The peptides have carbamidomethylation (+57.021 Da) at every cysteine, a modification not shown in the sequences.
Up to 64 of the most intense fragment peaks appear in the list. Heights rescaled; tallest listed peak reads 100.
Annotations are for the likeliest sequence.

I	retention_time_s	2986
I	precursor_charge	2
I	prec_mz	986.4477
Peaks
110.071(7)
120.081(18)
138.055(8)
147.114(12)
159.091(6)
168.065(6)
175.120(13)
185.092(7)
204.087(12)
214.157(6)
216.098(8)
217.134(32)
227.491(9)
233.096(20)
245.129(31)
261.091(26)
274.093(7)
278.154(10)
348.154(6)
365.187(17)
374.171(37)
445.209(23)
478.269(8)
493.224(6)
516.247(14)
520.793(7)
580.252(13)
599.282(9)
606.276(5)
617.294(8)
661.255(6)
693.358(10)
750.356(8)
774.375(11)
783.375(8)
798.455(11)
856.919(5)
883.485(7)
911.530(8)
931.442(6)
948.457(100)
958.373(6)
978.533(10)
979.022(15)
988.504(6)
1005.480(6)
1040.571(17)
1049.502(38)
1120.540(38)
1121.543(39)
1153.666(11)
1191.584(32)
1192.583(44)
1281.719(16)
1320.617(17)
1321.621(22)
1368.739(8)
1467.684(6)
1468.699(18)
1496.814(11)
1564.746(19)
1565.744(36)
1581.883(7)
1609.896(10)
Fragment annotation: 120.081 [imm(F)] | 175.120 [y1] | 233.096 [a2] | 261.091 [b2] | 348.154 [internal-FEA] | 374.171 [internal-PFE] | 445.209 [internal-PFEA] | 493.224 [y4] | 516.247 [y10-H2O++] | 580.252 [y5] | 617.294 [internal-PFEAAT] | 750.356 [y7] | 774.375 [y15-NH3++] | 931.442 [y9-NH3] | 948.457 [y9] | 1049.502 [y10] | 1120.540 [y11] | 1121.543 [y11 isotope] | 1191.584 [y12] | 1192.583 [y12 isotope] | 1320.617 [y13] | 1321.621 [y13 isotope] | 1467.684 [y14] | 1564.746 [y15]
Suggested sequence: EMFPFEAATPTGISASCR [0.99]
Mods: only the fixed ones; Elemental formula: C85H130N22O28S2; Calculated monoisotopic mass: 1970.8866 Da; Cleavages seen: 12 of 17; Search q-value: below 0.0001; Protein: Thymopoietin (TMPO, F1MCA8); Residues: 545-562; Protein's organism: Bos taurus; Residues whose order the peaks leave open: E1-M2, P10-T11, G12-I13, A15-C17

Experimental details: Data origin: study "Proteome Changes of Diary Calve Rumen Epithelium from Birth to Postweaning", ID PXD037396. Species of origin: Bos taurus. Sample conditions: strain: Holstein; material: rumen epithelium. enzyme=trypsin. Mass spectrometer: Q Exactive HF. Fragmentation method: HCD.